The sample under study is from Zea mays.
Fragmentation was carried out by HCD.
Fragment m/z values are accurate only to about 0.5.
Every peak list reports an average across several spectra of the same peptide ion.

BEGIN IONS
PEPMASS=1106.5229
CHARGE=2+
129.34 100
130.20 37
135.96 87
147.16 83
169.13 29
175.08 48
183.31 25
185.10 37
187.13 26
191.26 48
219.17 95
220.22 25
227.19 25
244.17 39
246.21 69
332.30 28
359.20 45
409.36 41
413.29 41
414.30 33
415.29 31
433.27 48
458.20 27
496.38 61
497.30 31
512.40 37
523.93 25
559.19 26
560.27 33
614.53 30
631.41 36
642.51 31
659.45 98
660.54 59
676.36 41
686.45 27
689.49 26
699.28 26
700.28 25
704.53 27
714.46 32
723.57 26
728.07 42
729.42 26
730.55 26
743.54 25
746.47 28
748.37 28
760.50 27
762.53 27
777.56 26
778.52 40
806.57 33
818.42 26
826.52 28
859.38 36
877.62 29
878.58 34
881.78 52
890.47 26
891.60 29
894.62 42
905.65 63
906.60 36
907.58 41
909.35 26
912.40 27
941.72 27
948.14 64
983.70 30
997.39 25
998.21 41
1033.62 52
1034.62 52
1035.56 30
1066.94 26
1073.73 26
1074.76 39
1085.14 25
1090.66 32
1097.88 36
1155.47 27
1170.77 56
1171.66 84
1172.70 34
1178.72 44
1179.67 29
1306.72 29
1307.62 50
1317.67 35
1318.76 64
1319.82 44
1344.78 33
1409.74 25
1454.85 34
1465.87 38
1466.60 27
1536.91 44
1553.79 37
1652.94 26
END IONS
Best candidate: FAVDQDAFFHQ(+0.98)FVYSYVK
Match confidence: 0.98
Elemental formula: C108H142N22O29; Cleavages seen: 16 of 17; Order not fixed by the main ion series: F1-A2
Assigned peaks:
y5	659.45
b2	219.17
y9	1171.66
y1	147.16
y2	246.21
y10	1318.76
y15++	948.14
y7	905.65
y4	496.38
y8	1034.62
b11	1307.62
a2	191.26
b4	433.27
b10	1178.72
y12	1536.91
y10 iso1	1319.82
b8	894.62
b12++	728.07
b6	676.36
y3	409.36
y11	1465.87
b13	1553.79
y7 iso1	906.60
precursor-H2O++	1097.88
y9 iso1	1172.70
b12	1454.85
y8 iso1	1035.56
b10 iso1	1179.67
y13++	826.52
b13++	777.56
y14++	890.47
b7-NH3	730.55
b7-H2O	729.42